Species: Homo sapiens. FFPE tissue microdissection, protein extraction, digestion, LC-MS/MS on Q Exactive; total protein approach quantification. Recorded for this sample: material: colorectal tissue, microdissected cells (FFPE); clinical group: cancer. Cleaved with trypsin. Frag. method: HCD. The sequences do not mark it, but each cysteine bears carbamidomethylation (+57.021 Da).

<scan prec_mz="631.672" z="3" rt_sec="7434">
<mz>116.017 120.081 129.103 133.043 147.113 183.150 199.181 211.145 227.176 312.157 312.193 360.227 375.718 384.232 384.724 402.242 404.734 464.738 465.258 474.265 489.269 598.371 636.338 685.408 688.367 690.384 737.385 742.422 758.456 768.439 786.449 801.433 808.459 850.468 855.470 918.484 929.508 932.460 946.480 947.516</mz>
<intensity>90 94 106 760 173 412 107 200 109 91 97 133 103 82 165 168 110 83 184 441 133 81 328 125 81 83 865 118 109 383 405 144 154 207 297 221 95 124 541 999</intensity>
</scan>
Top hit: LGLRASSTCPLTFENVK
Conf.: 99%
Molecular formula: C82H137N23O26S | Theoretical neutral mass: 1891.9826 Da | Intensity explained: 80% | Source protein: Short/branched chain specific acyl-CoA dehydrogenase, mitochondrial (ACADSB, P45954) | Protein positions: 253-269 | Protein's organism: Homo sapiens | Measured neutral mass: 1891.994 Da
Peaks accounted for: 147.113 (y(1)), 360.227 (y(3)), 489.269 (y(4)), 636.338 (y(5)), 737.385 (y(6)), 850.468 (y(7)), 947.516 (y(8)), 474.265 (y(8) 2+), 598.371 (b(6)), 685.408 (b(7)), 786.449 (b(8)), 946.480 (b(9)), 129.103 (y(1)-H2O), 929.508 (y(8)-H2O), 465.258 (y(8)-H2O 2+), 768.439 (b(8)-H2O), 384.724 (b(8)-H2O 2+), 464.738 (b(9)-H2O 2+), 758.456 (a(8)), 918.484 (a(9)), 183.150 (internal PL-CO), 211.145 (internal PL), 312.193 (internal PLT), 120.081 (F immonium), 133.043 (C(cam) immonium)